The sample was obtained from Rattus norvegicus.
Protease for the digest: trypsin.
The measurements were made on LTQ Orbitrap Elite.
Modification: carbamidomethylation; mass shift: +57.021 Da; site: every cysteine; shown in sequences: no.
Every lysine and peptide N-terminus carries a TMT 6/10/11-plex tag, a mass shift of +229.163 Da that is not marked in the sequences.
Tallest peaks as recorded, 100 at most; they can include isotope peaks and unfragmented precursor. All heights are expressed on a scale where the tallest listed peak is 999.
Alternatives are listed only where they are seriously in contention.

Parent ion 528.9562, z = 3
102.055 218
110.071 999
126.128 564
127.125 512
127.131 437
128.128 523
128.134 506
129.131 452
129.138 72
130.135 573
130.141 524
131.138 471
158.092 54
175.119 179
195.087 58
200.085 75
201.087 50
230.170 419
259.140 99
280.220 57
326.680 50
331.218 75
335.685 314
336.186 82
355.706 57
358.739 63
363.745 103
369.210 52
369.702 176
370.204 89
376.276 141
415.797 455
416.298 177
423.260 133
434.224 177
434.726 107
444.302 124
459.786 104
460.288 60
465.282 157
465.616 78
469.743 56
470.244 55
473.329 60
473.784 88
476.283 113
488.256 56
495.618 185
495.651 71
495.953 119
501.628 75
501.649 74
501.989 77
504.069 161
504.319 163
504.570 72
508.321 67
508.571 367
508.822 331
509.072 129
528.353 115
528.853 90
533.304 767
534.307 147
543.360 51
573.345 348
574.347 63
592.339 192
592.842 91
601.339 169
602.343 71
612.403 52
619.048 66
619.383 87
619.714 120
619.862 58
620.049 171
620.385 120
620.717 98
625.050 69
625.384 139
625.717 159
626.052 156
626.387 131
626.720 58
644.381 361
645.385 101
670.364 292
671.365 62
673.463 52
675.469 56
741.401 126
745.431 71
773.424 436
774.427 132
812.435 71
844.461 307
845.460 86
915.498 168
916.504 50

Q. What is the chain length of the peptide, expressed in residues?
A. 13 residues in total.

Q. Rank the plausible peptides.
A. {"TIEAEAAHGTVTR": "high"}

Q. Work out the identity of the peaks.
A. {"102.055": "E immonium", "110.071": "H immonium", "126.128": "tag reporter", "127.125": "tag reporter", "127.131": "tag reporter", "128.128": "tag reporter", "128.134": "tag reporter", "129.131": "tag reporter", "129.138": "tag reporter", "130.135": "tag reporter", "130.141": "tag reporter", "131.138": "tag reporter", "158.092": "y1-NH3", "175.119": "y1", "195.087": "int(HG)", "201.087": "int(EA)", "230.170": "cleaved tag", "259.140": "y2-NH3", "326.680": "y6-H2O 2+", "331.218": "b1", "335.685": "y6 2+", "336.186": "y6 2+ isotope", "444.302": "b2", "476.283": "y4", "533.304": "y5", "534.307": "y5 isotope", "573.345": "b3", "574.347": "b3 isotope", "644.381": "b4", "645.385": "b4 isotope", "670.364": "y6", "671.365": "y6 isotope", "741.401": "y7", "745.431": "a5", "773.424": "b5", "774.427": "b5 isotope", "812.435": "y8", "844.461": "b6", "845.460": "b6 isotope", "915.498": "b7", "916.504": "b7 isotope"}